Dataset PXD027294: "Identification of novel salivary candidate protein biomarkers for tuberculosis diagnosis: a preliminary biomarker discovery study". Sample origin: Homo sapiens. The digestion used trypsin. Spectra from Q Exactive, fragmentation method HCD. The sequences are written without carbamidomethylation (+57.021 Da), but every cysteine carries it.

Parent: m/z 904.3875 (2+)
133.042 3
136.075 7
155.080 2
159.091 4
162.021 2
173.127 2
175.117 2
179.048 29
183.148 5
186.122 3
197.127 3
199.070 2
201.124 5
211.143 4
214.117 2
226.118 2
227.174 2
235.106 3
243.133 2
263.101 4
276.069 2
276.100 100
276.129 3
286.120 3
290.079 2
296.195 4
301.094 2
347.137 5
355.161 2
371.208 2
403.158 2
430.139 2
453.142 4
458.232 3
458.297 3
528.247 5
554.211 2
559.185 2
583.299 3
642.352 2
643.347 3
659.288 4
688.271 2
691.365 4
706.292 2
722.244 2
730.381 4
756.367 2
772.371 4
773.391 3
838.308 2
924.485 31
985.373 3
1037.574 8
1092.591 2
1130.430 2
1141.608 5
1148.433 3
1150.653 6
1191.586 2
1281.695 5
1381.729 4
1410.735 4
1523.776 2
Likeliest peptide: FDFQGTCEYLLSAPC - 0.85
Chemical formula: C80H114N18O26S2
Calculated mass: 1806.7593 Da
Share of listed intensity explained: 50%
Bond coverage: 6 of 14
Precursor neutral mass: 1806.760 Da
Order taken from the database: F1-D2, F3-E8, L10-S12
Marked peaks:
133.04: C(cam) immonium
136.08: Y immonium
173.13: LS-28 internal
179.05: y_1
201.12: LS internal
227.17: LL internal
235.11: a_2
263.10: b_2
276.10: y_2
290.08: CE internal
347.14: y_3
453.14: CEY internal
838.31: b_7-18
985.37: b_8
1130.43: b_9-18
1148.43: b_9